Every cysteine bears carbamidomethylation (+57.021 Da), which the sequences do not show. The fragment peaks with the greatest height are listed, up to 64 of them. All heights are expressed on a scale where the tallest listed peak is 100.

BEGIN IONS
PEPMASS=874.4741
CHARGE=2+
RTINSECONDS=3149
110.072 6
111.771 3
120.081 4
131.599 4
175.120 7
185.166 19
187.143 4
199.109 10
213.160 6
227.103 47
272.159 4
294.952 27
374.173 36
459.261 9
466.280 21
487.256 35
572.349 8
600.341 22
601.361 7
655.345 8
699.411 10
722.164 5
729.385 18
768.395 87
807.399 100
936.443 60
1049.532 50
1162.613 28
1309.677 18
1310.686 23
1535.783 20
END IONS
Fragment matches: 175.12 -> y1 | 466.28 -> y3 | 807.40 -> y6 | 936.44 -> y7 | 1049.53 -> y8 | 1162.61 -> y9 | 1309.68 -> y10 | 655.35 -> y10²⁺ | 1535.78 -> y12 | 768.40 -> y12²⁺ | 213.16 -> b2 | 699.41 -> b6 | 185.17 -> a2 | 199.11 -> internal PE-CO | 227.10 -> internal PE | 374.17 -> internal PEF | 487.26 -> internal LPEF | 600.34 -> internal PEFLL | 729.39 -> internal PEFLLE | 120.08 -> imm F | 1310.69 -> y10 iso1
Proposed peptide: VLPEFLLEPEDYKR [0.99]
Calculated mass: 1746.9192 Da | Bond coverage: 8 of 13 | Protein: Cilia- and flagella-associated protein 47 (CFAP47, Q6ZTR5) | Taxon: Homo sapiens | Stretches of unproven order: V1-L2, P3-E4, P9-D11, Y12-K13

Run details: Sample from Homo sapiens. The fragments were produced by HCD.